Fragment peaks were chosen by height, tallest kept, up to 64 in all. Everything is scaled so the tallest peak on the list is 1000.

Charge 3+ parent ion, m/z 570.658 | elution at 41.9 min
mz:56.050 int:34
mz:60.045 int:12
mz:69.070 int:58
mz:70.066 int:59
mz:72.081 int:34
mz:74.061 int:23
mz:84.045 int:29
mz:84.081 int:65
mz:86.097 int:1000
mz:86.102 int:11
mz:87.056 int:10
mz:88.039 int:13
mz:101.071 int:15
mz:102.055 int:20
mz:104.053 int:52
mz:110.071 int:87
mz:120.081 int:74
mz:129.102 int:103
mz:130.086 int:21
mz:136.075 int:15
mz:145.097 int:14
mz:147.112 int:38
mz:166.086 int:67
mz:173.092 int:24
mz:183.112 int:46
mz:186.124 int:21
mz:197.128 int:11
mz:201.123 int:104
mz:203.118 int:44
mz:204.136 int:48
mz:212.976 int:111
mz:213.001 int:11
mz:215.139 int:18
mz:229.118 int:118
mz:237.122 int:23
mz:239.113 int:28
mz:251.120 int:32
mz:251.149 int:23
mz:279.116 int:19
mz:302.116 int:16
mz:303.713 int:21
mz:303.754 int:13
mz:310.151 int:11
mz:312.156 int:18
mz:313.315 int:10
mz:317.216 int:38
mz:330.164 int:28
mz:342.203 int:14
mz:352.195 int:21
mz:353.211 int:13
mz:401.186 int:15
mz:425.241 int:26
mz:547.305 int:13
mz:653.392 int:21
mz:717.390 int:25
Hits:
- IDLTLHTAKPGM[+15.9949]VIGK - 90%
Modified residues: oxidation on M12 | Formula: C76H132N20O22S | Calculated mass: 1708.9546 Da | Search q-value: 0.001 | Measured neutral mass: 1708.952 Da
Assignments:
ion	m/z
y1	147.112
y1^2	74.061
y2	204.136
y3	317.216
y7	717.390
b2	229.118
b3	342.203
y1-H2O	129.102
y1-NH3	130.086
y2-H2O	186.124
b4-H2O	425.241
a2	201.123
internal-TA-CO	145.097
internal-TA	173.092
internal-LT-H2O	197.128
internal-LT	215.139
internal-HT	239.113
internal-LH	251.149
internal-PGM[+15.9949]	302.116
internal-HTA	310.151
internal-DLT-H2O	312.156
internal-DLT	330.164
internal-TLH	352.195
internal-PGM[+15.9949]V	401.186
imm P	70.066
imm V	72.081
imm K-NH3	84.081
imm L/I	86.097
imm D	88.039
imm M	104.053
imm H	110.071

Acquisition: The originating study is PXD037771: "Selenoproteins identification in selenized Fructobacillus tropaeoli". The analysed material came from Fructobacillus tropaeoli. Experimental condition: strain: CRL 2034; material: cell-free extract; medium: MRSf; time: 24 h growth; extract: size-exclusion chromatography selenium peak fraction, trypsin digest. The protease used was trypsin. Acquired on Q Exactive HF with HCD.